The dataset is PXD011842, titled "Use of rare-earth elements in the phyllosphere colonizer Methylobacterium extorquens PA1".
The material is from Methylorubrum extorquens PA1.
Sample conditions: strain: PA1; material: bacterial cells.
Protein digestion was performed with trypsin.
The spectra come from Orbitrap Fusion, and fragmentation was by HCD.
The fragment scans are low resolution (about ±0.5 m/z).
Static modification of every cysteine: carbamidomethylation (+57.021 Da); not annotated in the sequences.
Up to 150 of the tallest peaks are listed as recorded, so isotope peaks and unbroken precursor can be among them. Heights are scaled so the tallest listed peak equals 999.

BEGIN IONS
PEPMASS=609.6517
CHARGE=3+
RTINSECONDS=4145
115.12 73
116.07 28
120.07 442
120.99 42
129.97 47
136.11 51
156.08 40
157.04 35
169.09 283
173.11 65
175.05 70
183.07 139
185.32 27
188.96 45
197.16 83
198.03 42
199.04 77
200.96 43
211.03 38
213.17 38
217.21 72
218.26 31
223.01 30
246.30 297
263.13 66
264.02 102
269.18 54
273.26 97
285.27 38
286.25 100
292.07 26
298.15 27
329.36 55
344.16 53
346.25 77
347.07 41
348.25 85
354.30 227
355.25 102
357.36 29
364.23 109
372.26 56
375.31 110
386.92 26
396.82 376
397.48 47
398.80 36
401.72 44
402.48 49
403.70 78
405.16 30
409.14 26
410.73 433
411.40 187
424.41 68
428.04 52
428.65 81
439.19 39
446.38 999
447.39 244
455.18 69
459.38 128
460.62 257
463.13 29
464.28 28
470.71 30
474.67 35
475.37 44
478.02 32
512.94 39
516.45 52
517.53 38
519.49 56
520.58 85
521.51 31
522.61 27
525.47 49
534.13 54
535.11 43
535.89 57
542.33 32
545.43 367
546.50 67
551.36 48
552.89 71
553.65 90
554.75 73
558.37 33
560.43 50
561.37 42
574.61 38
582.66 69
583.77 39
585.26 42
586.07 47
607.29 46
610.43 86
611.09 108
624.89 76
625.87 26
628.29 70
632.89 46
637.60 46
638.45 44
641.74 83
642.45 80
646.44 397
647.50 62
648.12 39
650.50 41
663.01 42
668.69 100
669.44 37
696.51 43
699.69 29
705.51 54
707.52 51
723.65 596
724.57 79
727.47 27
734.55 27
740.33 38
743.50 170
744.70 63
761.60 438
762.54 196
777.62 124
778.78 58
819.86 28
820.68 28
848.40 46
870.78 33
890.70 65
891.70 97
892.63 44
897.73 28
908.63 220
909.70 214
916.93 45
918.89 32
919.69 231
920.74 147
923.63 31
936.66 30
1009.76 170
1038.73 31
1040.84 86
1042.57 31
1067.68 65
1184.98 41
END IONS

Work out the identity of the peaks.
246.30 y2
375.31 y3
446.38 y4
545.43 y5
273.26 y5^2+
646.44 y6
761.60 y7
908.63 y8
115.12 b2
723.65 b8
410.73 b9^2+
919.69 b10
460.62 b10^2+
357.36 y3-H2O
743.50 y7-H2O
285.27 b4-H2O
705.51 b8-H2O
120.07 imm(F)
447.39 y4 iso1
546.50 y5 iso1
647.50 y6 iso1
724.57 b8 iso1
762.54 y7 iso1
920.74 b10 iso1

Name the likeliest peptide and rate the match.
#1 GGSTHLGLPVFDTVAEAR (confident, 99%)

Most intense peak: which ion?
m/z 446.38: y4, the last 4 residues (AEAR), charge 1+.

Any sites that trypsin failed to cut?
No missed sites.

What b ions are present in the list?
b2, b8, b9 and b10.

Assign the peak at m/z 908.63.
Ion y8 is the peak at m/z 908.63: the last 8 residues (FDTVAEAR), charge 1+.